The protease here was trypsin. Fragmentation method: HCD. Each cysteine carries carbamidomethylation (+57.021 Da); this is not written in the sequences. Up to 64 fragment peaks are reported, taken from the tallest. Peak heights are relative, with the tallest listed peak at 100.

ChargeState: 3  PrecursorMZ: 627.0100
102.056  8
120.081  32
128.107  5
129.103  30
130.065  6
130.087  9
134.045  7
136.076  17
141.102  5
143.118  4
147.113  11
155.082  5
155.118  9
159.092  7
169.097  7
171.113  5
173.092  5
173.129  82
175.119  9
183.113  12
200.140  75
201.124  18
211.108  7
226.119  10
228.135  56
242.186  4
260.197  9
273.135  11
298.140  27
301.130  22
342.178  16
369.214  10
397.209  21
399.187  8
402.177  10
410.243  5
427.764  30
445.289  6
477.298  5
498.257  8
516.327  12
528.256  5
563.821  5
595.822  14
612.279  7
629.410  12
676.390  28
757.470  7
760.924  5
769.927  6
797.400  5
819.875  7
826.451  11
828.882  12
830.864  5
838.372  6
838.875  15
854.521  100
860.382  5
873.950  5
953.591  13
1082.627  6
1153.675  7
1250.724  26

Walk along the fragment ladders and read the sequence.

The precursor ion at m/z 627.0100 carries charge 3+, so its neutral mass is 1878.008 Da.

y ladder, starting at 19.018 for water plus a proton, read from the C-terminus:
y1 175.119: +156.101 = R
y? 445.289: +270.170 = a gap, left open
y? 516.327: +71.038 = A
y? 629.410: +113.083 = L/I
y? 757.470: +128.060 = Q
y? 854.521: +97.051 = P
y? 953.591: +99.070 = V
y? 1082.627: +129.036 = E
y? 1153.675: +71.048 = A
y? 1250.724: +97.049 = P
MH+ - last y ion: 628.29 = a gap, left open

Start at 1.007 (a proton) and follow the b series from the N-terminus:
b2 228.135: +227.128 = a gap, perhaps A + R, or L/I + N, or Q + V
b3 342.178: +114.043 = N
b4 528.256: +186.078 = W
b? 797.400: +269.144 = a gap, left open

Joining the ladders at b 528.256 and y 1250.724: 101.04 = T

That gives <227.128>NWTPAEVPQLA<270.170>R; these steps do not settle the rest. Each L may be isoleucine.

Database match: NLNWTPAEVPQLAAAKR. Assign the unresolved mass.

227.128 Da is NL, whose residues add up to 227.127.
270.170 Da is AAK, whose residues add up to 270.169.
Calculated mass 1878.011 Da; observed 1878.008 Da.

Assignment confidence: very strong
Marked peaks:
102.056 → E immonium
141.102 → internal PA-CO
159.092 → W immonium
169.097 → internal PA
175.119 → y1
200.140 → a2
211.108 → b2-NH3
226.119 → internal PQ
228.135 → b2
273.135 → internal NW-CO
298.140 → internal PAE
301.130 → internal NW
342.178 → b3
397.209 → internal PAEV
399.187 → internal TPAE
402.177 → internal NWT
410.243 → internal PQLA
427.764 → y8^2
445.289 → y4
477.298 → y9^2
516.327 → y5
528.256 → b4
612.279 → b5-NH3
629.410 → y6
676.390 → y13^2
757.470 → y7
797.400 → b7
826.451 → y15^2
854.521 → y8
953.591 → y9
1082.627 → y10
1153.675 → y11
1250.724 → y12